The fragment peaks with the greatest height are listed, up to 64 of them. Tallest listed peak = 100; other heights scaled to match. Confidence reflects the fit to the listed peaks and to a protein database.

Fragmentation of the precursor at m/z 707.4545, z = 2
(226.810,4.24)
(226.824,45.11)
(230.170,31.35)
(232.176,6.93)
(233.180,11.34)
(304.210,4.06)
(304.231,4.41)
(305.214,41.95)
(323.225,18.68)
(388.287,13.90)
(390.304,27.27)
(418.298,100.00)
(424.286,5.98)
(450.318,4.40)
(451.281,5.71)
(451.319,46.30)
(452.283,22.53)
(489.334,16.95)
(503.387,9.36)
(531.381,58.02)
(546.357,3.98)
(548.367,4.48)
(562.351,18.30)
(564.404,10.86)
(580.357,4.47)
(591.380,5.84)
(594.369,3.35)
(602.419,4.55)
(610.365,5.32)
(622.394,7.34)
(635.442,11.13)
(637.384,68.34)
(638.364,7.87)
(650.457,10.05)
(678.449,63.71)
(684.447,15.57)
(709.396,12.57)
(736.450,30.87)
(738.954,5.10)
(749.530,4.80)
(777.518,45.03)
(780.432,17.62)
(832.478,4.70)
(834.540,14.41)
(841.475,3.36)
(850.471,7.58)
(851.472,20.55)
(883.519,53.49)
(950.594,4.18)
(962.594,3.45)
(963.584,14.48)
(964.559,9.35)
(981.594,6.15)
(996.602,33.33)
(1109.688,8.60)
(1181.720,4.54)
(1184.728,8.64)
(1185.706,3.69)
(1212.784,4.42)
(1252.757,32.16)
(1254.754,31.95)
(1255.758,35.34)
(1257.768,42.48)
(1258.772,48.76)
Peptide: (+304.21)-LIFVGT(+27.99)K(+304.21)
Confidence: 45%
Alternative assignments: (+304.21)-ILFVGT(+27.99)K(+304.21) 45%
These differ only by I and L, which have the same mass.
Neutral mass: 1412.894 Da
What each peak is, taking the likeliest candidate:
  451.319 y1
  580.357 y2
  637.384 y3
  736.450 y4
  883.519 y5
  996.602 y6
  418.298 b1
  531.381 b2
  678.449 b3
  777.518 b4
  834.540 b5
  963.584 b6
  562.351 y2-H2O
  390.304 a1
  503.387 a2
  650.457 a3
  305.214 tag ion

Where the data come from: Digested with trypsin. Instrument | Orbitrap Fusion Lumos.